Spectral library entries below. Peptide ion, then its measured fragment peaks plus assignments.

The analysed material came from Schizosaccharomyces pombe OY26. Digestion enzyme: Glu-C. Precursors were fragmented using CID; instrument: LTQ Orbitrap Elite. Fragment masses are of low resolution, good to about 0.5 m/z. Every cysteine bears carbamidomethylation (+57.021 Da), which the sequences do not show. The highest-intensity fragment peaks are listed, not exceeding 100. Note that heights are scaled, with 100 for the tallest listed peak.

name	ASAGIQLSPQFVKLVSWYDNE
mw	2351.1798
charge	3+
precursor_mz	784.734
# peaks
342.3:9 360.3:9 377.1:17 [y3] 394.3:8 400.3:8 [b5]
505.4:10 510.3:9 523.1:27 [y4-17] 524.1:11 [y4-17 iso1] 540.2:29 [y4]
541.3:12 [y4 iso1] 552.5:9 600.3:12 [b12(2+)] 621.3:11 623.4:14 [b7-18]
624.4:9 626.9:9 [y10(2+)] 641.3:22 [b7] 642.3:12 [b7 iso1] 649.3:10
667.3:14 668.2:12 676.6:15 685.7:14 691.6:21
693.4:9 698.1:10 699.0:9 707.9:12 709.3:17 [y5-17]
710.4:15 712.4:42 713.8:10 714.6:12 721.2:100 [b14(2+)]
726.4:41 [y5] 728.3:15 [b8] 730.4:8 735.6:10 736.4:8
737.5:8 740.0:12 741.3:9 747.7:16 748.4:14
749.3:10 752.7:24 756.4:15 757.0:15 796.3:38 [y6-17]
797.3:13 [y6-17 iso1] 800.4:24 805.0:15 812.4:8 813.3:75 [y6]
814.3:47 [y6 iso1] 815.1:8 839.5:10 840.4:8 847.3:8 [y14-18(2+)]
848.7:39 857.0:32 869.3:8 889.9:9 895.7:12
896.6:11 898.3:49 899.4:30 900.6:9 904.8:10
907.1:23 [b17(2+)] 907.7:59 912.7:11 913.5:14 925.2:10
925.9:13 930.7:11 953.6:8 [b10] 959.5:9 968.5:15
970.7:17 971.5:9 972.5:9 975.1:10 977.8:35
980.0:31 988.4:11 989.1:53 989.7:11 1012.7:10
1025.4:21 1046.5:95 [b19(2+)] 1047.3:16 1086.1:9 1095.3:9
1103.0:12 1103.8:72 1104.7:17 1199.7:17 [b12] 1200.8:10 [b12 iso1]
How sure: firm